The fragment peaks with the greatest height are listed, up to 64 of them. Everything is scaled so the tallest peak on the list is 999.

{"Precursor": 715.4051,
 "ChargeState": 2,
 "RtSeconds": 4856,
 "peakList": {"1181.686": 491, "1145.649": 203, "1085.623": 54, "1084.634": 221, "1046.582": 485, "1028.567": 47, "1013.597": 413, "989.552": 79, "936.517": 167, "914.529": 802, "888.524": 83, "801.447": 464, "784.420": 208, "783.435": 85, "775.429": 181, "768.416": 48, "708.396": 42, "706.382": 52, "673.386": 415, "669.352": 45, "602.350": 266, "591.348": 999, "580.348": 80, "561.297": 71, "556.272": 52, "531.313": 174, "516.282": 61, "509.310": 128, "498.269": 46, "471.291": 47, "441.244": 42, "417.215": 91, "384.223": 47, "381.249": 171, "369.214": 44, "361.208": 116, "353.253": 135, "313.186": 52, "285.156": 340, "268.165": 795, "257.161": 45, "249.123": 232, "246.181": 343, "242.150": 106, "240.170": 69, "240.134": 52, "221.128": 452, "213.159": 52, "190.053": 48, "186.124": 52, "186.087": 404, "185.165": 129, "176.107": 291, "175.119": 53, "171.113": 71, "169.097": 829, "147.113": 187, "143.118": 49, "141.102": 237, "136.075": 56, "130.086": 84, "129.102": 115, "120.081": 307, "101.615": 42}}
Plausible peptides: {"FTPAVIQAAGLDVK": "almost certain, 99%"}
Calculated monoisotopic mass: 1428.7977 Da; Mass error: -1.4 ppm; From protein: Sugar phosphate transporter domain-containing protein (MARPO_0083s0074, A0A2R6WJS8); Taxon: Marchantia polymorpha; Order not fixed by the main ion series: F1-T2, G10-L11
Assignments:
120.081 → F immonium
129.102 → y1-H2O
130.086 → y1-NH3
141.102 → PA-CO internal
143.118 → AV-CO internal
147.113 → y1
169.097 → PA internal
171.113 → AV internal
185.165 → VI-CO internal
213.159 → VI internal
221.128 → a2
242.150 → IQ internal
246.181 → y2
249.123 → b2
268.165 → PAV internal
313.186 → IQA internal
361.208 → y3
369.214 → TPAV internal
381.249 → PAVI internal
417.215 → b4
498.269 → b5-H2O
509.310 → PAVIQ internal
516.282 → b5
531.313 → y5
580.348 → PAVIQA internal
591.348 → y12²⁺
602.350 → y6
673.386 → y7
783.435 → y8-H2O
784.420 → y8-NH3
801.447 → y8
914.529 → y9
1013.597 → y10
1084.634 → y11
1181.686 → y12
Apparently also in the isolation window: ANVVGTLTLADVTR (2+), giving y1 175.119, b2 186.087, b3 285.156, b4 384.223, b5 441.244, y5 561.297, y7 775.429, y10 1046.582, y11 1145.649

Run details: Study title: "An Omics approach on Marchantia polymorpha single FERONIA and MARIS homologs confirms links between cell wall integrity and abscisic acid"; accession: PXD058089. Derived from Marchantia polymorpha. Experimental condition: run type: fraction series; material: thallus with rhizoids; pooled conditions: Tak-1, Tak-2, Mpfer-1, Mpmri-1; extract: strong cation exchange fractionation; fraction: SCX fraction 6. The sample was digested using trypsin. Fragment spectra were generated by HCD and measured on Q Exactive Plus.